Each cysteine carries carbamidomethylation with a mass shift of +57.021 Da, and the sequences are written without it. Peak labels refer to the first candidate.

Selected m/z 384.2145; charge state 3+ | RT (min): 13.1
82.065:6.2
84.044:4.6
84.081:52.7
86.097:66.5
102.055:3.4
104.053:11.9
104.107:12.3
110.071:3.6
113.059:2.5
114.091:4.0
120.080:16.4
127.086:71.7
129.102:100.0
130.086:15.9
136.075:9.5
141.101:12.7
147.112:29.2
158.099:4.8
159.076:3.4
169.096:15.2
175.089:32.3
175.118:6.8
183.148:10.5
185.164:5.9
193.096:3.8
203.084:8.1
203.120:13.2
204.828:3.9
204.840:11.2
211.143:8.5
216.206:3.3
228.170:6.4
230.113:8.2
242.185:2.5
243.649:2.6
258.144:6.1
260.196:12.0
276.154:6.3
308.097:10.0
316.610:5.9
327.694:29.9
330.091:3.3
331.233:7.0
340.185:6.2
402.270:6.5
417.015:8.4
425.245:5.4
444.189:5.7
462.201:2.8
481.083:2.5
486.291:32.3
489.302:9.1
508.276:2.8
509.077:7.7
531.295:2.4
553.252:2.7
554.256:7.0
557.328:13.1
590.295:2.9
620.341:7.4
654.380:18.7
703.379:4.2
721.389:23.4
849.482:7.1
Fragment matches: 84.081: imm(K-NH3), 86.097: imm(L/I), 104.053: imm(M), 129.102: y1-H2O+, 130.086: y1-NH3+, 147.112: y1+, 175.089: a2+, 203.084: b2+, 230.113: internal SAA, 242.185: y2-H2O+, 260.196: y2+, 331.233: y3+, 402.270: y4+, 425.245: y8++, 489.302: y5+, 531.295: b5+, 620.341: y6+, 703.379: y7-H2O+, 721.389: y7+, 849.482: y8+
Interpretation: AMVKTMSAALK
Probability: 99%
Mods: none
Elemental formula: C49H91N13O14S2
Theoretical neutral mass: 1149.6250 Da
Matched intensity: 49%
Bond coverage: 9 of 10
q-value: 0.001
Protein: Lipoamide acyltransferase component of branched-chain alpha-keto acid dehydrogenase complex, mitochondrial (Dbt, P53395)
Neutral mass: 1149.622 Da
Order not fixed by the main ion series: A1-M2

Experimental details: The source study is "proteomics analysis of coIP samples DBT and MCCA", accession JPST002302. Organism(s): Mus musculus. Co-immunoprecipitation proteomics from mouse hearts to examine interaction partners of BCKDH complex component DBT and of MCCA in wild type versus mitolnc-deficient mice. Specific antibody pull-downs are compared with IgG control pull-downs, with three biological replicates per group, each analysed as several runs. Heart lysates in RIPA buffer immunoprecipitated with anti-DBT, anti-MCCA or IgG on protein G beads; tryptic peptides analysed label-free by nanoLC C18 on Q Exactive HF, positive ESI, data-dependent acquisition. Recorded for this sample: treatment: anti-DBT antibody pull-down. The peptides result from digestion with trypsin. Dissociation method: HCD.